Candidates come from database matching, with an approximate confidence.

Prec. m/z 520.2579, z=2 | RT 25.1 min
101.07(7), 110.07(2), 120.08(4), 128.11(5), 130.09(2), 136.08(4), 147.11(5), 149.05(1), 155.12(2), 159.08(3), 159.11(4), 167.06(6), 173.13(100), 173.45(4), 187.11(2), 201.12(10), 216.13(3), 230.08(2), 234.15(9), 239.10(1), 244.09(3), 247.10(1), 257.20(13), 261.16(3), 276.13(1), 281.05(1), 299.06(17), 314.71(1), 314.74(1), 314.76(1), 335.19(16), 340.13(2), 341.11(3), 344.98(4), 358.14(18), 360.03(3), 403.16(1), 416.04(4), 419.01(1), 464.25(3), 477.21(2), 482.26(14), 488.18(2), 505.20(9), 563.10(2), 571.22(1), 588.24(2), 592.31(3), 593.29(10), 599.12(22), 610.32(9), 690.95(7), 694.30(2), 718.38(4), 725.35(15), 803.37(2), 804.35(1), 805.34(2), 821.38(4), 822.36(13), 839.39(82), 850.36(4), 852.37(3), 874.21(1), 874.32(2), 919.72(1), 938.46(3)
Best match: TVNDQFTSK - confident
Modifications: none
Formula: C44H70N12O17
Share of listed intensity explained: 68%
Bonds covered: 8 of 8
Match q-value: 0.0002
Protein: Cullin-3 (CUL3, Q13618)
Protein positions: 660-668
Species: Homo sapiens
Residues the ladder does not order: none
Peaks accounted for: 120.08 -> Imm-F | 130.09 -> y1-NH3 | 147.11 -> y1 | 173.13 -> a2 | 201.12 -> b2 | 216.13 -> y2-H2O | 230.08 -> internal ND | 234.15 -> y2 | 244.09 -> internal DQ | 276.13 -> internal QF | 335.19 -> y3 | 358.14 -> internal NDQ | 464.25 -> y4-H2O | 482.26 -> y4 | 505.20 -> internal NDQF | 592.31 -> y5-H2O | 593.29 -> y5-NH3 | 610.32 -> y5 | 725.35 -> y6 | 821.38 -> y7-H2O | 822.36 -> y7-NH3 | 839.39 -> y7 | 938.46 -> y8

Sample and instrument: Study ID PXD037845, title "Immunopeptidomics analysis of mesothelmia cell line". organism=Homo sapiens. These peptides were analyzed without prior protease digestion. Which instrument? Orbitrap Fusion.